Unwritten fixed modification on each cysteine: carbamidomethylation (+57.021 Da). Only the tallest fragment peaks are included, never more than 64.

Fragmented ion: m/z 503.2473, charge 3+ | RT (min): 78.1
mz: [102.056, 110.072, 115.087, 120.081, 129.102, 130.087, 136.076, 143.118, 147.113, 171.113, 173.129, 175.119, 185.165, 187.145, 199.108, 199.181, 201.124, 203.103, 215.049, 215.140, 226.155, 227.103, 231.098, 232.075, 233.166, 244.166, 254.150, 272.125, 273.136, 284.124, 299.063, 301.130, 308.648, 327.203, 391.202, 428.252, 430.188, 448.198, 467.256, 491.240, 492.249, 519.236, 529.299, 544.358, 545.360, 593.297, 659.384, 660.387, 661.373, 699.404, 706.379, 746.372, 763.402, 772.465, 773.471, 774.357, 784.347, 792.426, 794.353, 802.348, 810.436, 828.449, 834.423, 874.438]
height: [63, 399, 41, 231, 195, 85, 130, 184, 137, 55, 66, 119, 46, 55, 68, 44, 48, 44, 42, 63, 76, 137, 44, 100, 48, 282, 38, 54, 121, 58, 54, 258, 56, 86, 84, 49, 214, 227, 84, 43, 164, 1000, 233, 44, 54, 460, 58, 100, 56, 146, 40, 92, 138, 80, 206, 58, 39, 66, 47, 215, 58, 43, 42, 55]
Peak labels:
- 147.113: y1
- 244.166: y2
- 391.202: y3
- 492.249: y4
- 593.297: y5
- 706.379: y6
- 763.402: y7
- 301.130: b2
- 448.198: b3
- 519.236: b4
- 308.648: b5++
- 802.348: b7
- 129.102: y1-H2O
- 130.087: y1-NH3
- 226.155: y2-H2O
- 327.203: y3-CH4SO
- 428.252: y4-CH4SO
- 529.299: y5-CH4SO
- 699.404: y7-CH4SO
- 746.372: y7-NH3
- 828.449: y8-CH4SO
- 874.438: y8-H2O
- 430.188: b3-H2O
- 784.347: b7-H2O
- 273.136: a2
- 491.240: a4
- 774.357: a7
- 143.118: int GL-CO
- 171.113: int GL
- 187.145: int LT-CO
- 199.108: int PE-CO
- 203.103: int TT
- 215.140: int LT
- 227.103: int PE
- 284.124: int PEG
- 102.056: imm. E
- 110.072: imm. H
- 120.081: imm. F
- 136.076: imm. Y
Match: HYFAPEGLTTM[+15.9949]PK
Estimated probability: 0.99
Could also be: none close
PTMs: oxidation on M11; Chemical formula: C69H102N16O20S; Theoretical neutral mass: 1506.7177 Da; Precursor mass error: +1.6 ppm; Bond coverage: 11 of 12

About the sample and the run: The origin of the sample is Homo sapiens. The sample: material: stimulated saliva; extract: LysC and trypsin digest; method: nano-LC C18 reversed phase, Q Exactive HF, top12 DDA HCD. Fragmentation | HCD.